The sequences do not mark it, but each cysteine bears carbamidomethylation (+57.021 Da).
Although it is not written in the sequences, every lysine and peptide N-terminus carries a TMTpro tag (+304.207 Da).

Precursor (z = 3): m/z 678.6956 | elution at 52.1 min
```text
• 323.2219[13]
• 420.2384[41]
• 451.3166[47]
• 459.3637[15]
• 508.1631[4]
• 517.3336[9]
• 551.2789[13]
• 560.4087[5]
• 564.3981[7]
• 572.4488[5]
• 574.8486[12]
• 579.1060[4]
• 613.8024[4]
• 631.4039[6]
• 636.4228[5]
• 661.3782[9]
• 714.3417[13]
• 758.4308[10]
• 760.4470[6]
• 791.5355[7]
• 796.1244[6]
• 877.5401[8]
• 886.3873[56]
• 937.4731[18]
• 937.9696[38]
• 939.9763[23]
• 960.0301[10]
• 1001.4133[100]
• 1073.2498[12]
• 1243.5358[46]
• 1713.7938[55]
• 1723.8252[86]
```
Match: DMYGDDLEARIK [0.99]
Modified residues: only the fixed ones
Molecular formula: C76[13C]14H146N18[15N]4O28S
Calculated mass: 2033.0749 Da
Error: -4.9 ppm
Intensity explained: 51%
Bond coverage: 8 of 11
From protein: SNW domain-containing protein 1 (SNW1, Q13573)
Position in protein: 457-468
Organism: Homo sapiens
Ion assignments:
b1 420.24
y1 451.32
y6++ 517.33
b2 551.28
y2 564.40
y7++ 574.85
b3 714.34
y4 791.54
b5 886.39
b6 1001.41
b8 1243.54

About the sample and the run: Source species: Homo sapiens. The study asks how cancer-associated fibroblasts make EML4-ALK-driven non-small cell lung cancer cells resistant to ALK kinase inhibitors. Cell-type-specific labelling with amino acid precursors (CTAP) was combined with TMTpro 16-plex expression proteomics to compare cancer cells in monoculture and in coculture with fibroblasts, treated with vehicle (DMSO) or an ALK inhibitor, with 4 replicates each. All runs here are high-pH fractions of one multiplexed pool. Sample conditions: run type: fraction series; extract: whole proteome (no phospho-enrichment); tmt channels: vehicle (DMSO) or ALK inhibitor (AL1), monoculture or coculture with fibroblasts, 4 replicates each; fraction: 10. Proteolytic enzyme: trypsin. Spectrometer: Q Exactive.